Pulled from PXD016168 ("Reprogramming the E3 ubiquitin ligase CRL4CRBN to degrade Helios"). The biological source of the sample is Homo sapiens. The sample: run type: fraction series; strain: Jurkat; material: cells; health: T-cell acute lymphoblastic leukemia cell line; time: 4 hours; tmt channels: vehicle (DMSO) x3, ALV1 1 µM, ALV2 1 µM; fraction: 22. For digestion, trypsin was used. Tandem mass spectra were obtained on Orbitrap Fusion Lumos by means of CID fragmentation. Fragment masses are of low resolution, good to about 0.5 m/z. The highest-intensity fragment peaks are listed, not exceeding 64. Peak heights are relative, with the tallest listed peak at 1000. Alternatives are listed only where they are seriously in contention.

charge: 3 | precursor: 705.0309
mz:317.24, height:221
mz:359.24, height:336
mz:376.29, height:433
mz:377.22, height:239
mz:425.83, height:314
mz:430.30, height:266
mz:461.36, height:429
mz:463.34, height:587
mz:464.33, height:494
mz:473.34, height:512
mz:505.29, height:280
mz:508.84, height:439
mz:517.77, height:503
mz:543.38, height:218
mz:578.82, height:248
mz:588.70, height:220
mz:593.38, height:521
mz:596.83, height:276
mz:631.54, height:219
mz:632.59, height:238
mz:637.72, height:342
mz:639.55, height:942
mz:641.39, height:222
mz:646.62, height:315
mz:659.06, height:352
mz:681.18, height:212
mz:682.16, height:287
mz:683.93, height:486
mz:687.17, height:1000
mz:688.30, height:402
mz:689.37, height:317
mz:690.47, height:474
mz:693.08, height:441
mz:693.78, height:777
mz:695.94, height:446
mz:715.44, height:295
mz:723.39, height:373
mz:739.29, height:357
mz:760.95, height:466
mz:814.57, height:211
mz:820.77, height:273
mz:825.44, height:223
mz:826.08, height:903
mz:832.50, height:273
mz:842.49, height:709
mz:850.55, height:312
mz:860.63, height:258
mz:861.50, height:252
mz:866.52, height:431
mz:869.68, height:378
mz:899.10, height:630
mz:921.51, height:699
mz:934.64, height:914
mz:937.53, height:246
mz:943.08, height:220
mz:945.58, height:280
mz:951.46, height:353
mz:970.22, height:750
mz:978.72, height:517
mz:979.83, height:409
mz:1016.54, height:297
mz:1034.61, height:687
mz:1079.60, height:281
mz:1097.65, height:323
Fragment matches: 317.24 = y3, 430.30 = y4, 593.38 = y5, 866.52 = y7, 937.53 = y8, 1097.65 = y9, 641.39 = y11^2, 505.29 = b2, 832.50 = b5, 945.58 = b6, 1016.54 = b7, 588.70 = b8^2, 760.95 = b11^2, 842.49 = b12^2, 899.10 = b13^2, 934.64 = b14^2, 970.22 = b15^2, 814.57 = b5-H2O
Proposed sequence: (+229.16)-FQPETIAC(+57.02)AC(+57.02)IYLAAR (fairly high, 90%)
PTMs: a TMT 6/10/11-plex tag on the N-terminus, carbamidomethylation on C8 and carbamidomethylation on C10 | Calculated mass: 2112.0699 Da | Mass error: +0.5 ppm | Matched intensity: 28% | Bond coverage: 11 of 15 | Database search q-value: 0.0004 | Protein: Cyclin-L1 (CCNL1, Q9UK58) | Organism: Homo sapiens | Measured neutral mass: 2112.071 Da